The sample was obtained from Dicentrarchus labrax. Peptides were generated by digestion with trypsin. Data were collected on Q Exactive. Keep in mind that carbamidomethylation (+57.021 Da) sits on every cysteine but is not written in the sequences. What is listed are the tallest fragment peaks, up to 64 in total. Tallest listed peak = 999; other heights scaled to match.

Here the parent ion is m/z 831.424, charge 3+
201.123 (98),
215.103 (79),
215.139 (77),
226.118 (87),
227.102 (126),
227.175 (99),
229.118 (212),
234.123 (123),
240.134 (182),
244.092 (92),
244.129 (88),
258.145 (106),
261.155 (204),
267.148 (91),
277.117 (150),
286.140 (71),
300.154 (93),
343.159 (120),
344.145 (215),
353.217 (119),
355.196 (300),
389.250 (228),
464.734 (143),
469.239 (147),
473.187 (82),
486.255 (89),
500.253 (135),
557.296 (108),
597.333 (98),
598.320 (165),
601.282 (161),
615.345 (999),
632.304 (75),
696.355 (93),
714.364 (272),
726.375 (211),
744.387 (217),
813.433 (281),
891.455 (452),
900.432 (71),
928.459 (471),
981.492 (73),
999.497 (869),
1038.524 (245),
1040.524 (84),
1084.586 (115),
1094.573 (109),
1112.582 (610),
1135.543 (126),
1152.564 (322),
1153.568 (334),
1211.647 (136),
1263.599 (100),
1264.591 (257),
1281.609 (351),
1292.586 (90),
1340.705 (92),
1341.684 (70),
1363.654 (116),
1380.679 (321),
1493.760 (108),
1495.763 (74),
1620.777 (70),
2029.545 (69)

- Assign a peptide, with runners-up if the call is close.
  KELDDLVDAIVENFFEPEKNK (prob. 99%)

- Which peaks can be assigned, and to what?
  201.123 int(LD-CO)
215.103 int(VD)
227.102 int(EP)
229.118 int(LD)
240.134 b2-H2O
244.092 int(EN)
244.129 y2-NH3
258.145 b2
261.155 y2
277.117 int(FE)
286.140 int(VDA)
300.154 int(DAI)
343.159 int(VEN)
344.145 int(LDD)
353.217 b3-H2O
355.196 int(PEK)
389.250 y3
464.734 b8^2+
469.239 int(PEKN)
473.187 int(ELDD)
486.255 b4
500.253 b9^2+
597.333 y5-H2O
598.320 y5-NH3
601.282 b5
615.345 y5
632.304 y10-H2O^2+
696.355 b6-H2O
714.364 b6
726.375 y6-H2O
744.387 y6
813.433 b7
891.455 y7
928.459 b8
981.492 b9-H2O
999.497 b9
1038.524 y8
1084.586 a10
1094.573 b10-H2O
1112.582 b10
1135.543 y9-NH3
1152.564 y9
1153.568 y9 isotope
1211.647 b11
1263.599 y10-H2O
1264.591 y10-NH3
1281.609 y10
1363.654 y11-NH3
1380.679 y11
1493.760 y12

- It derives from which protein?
  Phosphoglucomutase 2 (pgm2, A0A8C4IV70), residues 589 to 609.